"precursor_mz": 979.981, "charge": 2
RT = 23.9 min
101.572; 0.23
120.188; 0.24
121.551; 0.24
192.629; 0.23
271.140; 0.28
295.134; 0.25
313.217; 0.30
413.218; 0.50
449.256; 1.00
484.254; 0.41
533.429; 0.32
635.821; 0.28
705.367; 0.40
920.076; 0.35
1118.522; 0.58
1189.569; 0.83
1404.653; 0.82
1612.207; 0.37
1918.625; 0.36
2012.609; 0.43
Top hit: GAAAAAAASGAAGGGGGGAGAGAPGGGR[Label:13C(6)]
Probability: 90%
Elemental formula: C70[13C]6H125N31O30
Calculated monoisotopic mass: 1957.9410 Da
Matched intensity: 57%
Cleavages seen: 8 of 27
Protein: Integrator complex subunit 3 (INTS3, Q68E01)
Location: 8-35
Protein's organism: Homo sapiens
Precursor neutral mass: 1957.947 Da
Order not shown by the fragments: G1-A4, S9-A11, G13-A19, G20-A23, P24-R28
Assigned peaks:
101.572; 0.23 [?]
120.188; 0.24 [?]
121.551; 0.24 [?]
192.629; 0.23 [?]
271.140; 0.28 [b4]
295.134; 0.25 [?]
313.217; 0.30 [?]
413.218; 0.50 [b6]
449.256; 1.00 [y5]
484.254; 0.41 [b7]
533.429; 0.32 [?]
635.821; 0.28 [?]
705.367; 0.40 [y9]
920.076; 0.35 [?]
1118.522; 0.58 [y16]
1189.569; 0.83 [y17]
1404.653; 0.82 [y20]
1612.207; 0.37 [?]
1918.625; 0.36 [?]
2012.609; 0.43 [?]

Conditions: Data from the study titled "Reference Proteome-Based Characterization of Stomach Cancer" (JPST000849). Source species: Homo sapiens. The sample: strain: SNU-16; material: cells; health: stomach cancer; fraction: fraction 6. Protein digestion was performed with trypsin. Data were collected with HCD fragmentation on Q Exactive.